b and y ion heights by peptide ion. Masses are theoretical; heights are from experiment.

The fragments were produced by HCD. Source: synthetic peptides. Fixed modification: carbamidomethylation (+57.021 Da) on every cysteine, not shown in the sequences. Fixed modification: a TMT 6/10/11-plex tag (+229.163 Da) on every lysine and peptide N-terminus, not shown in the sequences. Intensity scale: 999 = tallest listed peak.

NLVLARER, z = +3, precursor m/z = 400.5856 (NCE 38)
- 175.119 (430) "y1"
- 230.635 (10) "y3^2"
- 266.154 (50) "y4^2"
- 304.162 (110) "y2"
- 322.696 (80) "y5^2"
- 344.213 (839) "b1"
- 372.230 (70) "y6^2"
- 428.772 (120) "y7^2"
- 448.798 (80) "b6^2"
- 457.297 (999) "b2"
- 460.263 (20) "y3"
- 513.319 (60) "b7^2"
- 531.300 (70) "y4"
- 556.366 (300) "b3"
- 644.384 (80) "y5"
- 669.450 (50) "b4"
- 740.487 (20) "b5"
- 743.452 (30) "y6"
- 856.536 (10) "y7"

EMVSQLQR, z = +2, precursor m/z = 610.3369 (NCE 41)
- 175.119 (999) "y1"
- 303.178 (150) "y2"
- 359.213 (599) "b1"
- 416.262 (100) "y3"
- 490.253 (779) "b2"
- 544.320 (60) "y4"
- 589.322 (779) "b3"
- 631.352 (230) "y5"
- 676.354 (569) "b4"
- 730.421 (160) "y6"
- 804.412 (789) "b5"
- 861.461 (460) "y7"
- 917.496 (170) "b6"

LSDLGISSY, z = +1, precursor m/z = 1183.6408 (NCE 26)
- 343.254 (200) "b1"
- 430.286 (120) "b2"
- 545.313 (909) "b3"
- 639.335 (10) "y6"
- 658.397 (470) "b4"
- 715.419 (589) "b5"
- 828.503 (999) "b6"
- 841.394 (20) "y8"
- 915.535 (460) "b7"
- 1002.567 (280) "b8"

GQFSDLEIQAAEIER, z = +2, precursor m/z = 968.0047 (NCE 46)
- 175.119 (999) "y1"
- 287.192 (629) "b1"
- 304.162 (130) "y2"
- 415.250 (629) "b2"
- 417.246 (270) "y3"
- 546.288 (50) "y4"
- 562.319 (180) "b3"
- 617.325 (60) "y5"
- 649.351 (110) "b4"
- 688.362 (70) "y6"
- 764.378 (979) "b5"
- 816.421 (40) "y7"
- 877.462 (200) "b6"
- 929.505 (80) "y8"
- 1006.504 (360) "b7"
- 1058.548 (20) "y9"
- 1119.588 (50) "b8"
- 1171.632 (70) "y10"
- 1247.647 (10) "b9"
- 1286.659 (10) "y11"

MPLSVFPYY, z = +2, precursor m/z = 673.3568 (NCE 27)
- 182.081 (20) "y1"
- 345.145 (50) "y2"
- 361.211 (50) "b1"
- 442.197 (400) "y3"
- 571.348 (20) "b3"
- 589.266 (80) "y4"
- 658.380 (70) "b4"
- 757.448 (430) "b5"
- 904.516 (999) "b6"
- 1164.632 (30) "b8"

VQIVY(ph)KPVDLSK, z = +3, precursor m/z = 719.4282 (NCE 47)
- 329.239 (669) "b1"
- 376.276 (310) "y1"
- 457.297 (999) "b2"
- 463.308 (300) "y2"
- 570.381 (509) "b3"
- 576.392 (500) "y3"
- 622.903 (30) "y7^2"
- 635.372 (40) "b6^2"
- 669.450 (380) "b4"
- 691.419 (240) "y4"
- 733.433 (40) "b8^2"
- 790.487 (60) "y5"
- 790.946 (30) "b9^2"
- 887.540 (390) "y6"
- 912.479 (120) "b5"

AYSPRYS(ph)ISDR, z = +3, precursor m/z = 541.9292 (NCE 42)
- 175.119 (999) "y1"
- 290.146 (50) "y2"
- 301.207 (260) "b1"
- 377.178 (160) "y3"
- 402.732 (320) "b5^2"
- 464.271 (370) "b2"
- 484.264 (50) "b6^2"
- 490.262 (160) "y4"
- 551.303 (500) "b3"

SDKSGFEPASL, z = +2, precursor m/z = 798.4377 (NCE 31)
- 132.102 (10) "y1"
- 219.134 (90) "y2"
- 290.171 (30) "y3"
- 317.202 (30) "b1"
- 387.224 (340) "y4"
- 432.229 (190) "b2"
- 467.274 (50) "b5^2"
- 516.266 (10) "y5"
- 540.808 (150) "b6^2"
- 605.329 (999) "b7^2"
- 653.856 (260) "b8^2"
- 689.374 (450) "b9^2"
- 732.890 (240) "b10^2"
- 933.541 (10) "b5"
- 1080.609 (30) "b6"
- 1164.646 (30) "y9"
- 1209.652 (120) "b7"

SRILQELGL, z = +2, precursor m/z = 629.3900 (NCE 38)
- 132.102 (80) "y1"
- 189.123 (190) "y2"
- 302.207 (40) "y3"
- 317.202 (10) "b1"
- 350.239 (60) "b4^2"
- 414.269 (160) "b5^2"
- 473.303 (40) "b2"
- 478.790 (999) "b6^2"
- 535.332 (350) "b7^2"
- 563.843 (300) "b8^2"
- 586.387 (20) "b3"
- 699.471 (30) "b4"
- 827.530 (40) "b5"
- 956.573 (130) "b6"
- 1069.657 (20) "b7"
- 1126.678 (20) "b8"